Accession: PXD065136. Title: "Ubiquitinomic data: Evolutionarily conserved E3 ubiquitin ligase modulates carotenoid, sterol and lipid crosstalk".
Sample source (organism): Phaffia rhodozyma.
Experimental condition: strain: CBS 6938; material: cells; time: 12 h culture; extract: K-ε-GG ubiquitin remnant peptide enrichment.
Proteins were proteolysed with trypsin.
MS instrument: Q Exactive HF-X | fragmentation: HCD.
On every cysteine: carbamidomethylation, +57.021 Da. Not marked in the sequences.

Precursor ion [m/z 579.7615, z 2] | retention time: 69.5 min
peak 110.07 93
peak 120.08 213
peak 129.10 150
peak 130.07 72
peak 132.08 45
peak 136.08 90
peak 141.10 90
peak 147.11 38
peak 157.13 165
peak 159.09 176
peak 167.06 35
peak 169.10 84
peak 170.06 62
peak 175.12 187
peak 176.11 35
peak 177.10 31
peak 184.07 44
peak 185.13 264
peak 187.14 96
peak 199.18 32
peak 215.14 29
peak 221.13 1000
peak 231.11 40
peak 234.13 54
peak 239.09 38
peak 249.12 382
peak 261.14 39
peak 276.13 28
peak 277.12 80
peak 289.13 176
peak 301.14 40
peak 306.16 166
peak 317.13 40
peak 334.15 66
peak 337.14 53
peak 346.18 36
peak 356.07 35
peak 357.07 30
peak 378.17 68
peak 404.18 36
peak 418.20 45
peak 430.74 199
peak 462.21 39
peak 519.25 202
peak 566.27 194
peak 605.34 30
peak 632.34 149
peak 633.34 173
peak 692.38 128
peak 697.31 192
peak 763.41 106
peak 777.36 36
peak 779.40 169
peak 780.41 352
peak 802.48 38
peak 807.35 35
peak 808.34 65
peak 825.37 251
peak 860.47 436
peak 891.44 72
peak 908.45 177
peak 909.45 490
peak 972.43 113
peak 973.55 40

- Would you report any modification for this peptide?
  Negative.

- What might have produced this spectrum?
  {"WFQMGYNGR": 0.99}

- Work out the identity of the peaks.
  825.37  y7
120.08  imm. F
566.27  y5
697.31  y6
175.12  y1
159.09  imm. W
306.16  a2
972.43  y8
136.08  imm. Y
334.15  b2
808.34  y7-NH3
317.13  internal QMG
462.21  b3
346.18  y3
Probable second peptide in the scan: TFEFITNER, charge 2, m/z 578.79; its peaks: b2 249.12, b3 378.17, y3 418.20, y4 519.25, y5 632.34, y6 779.40, y7 908.45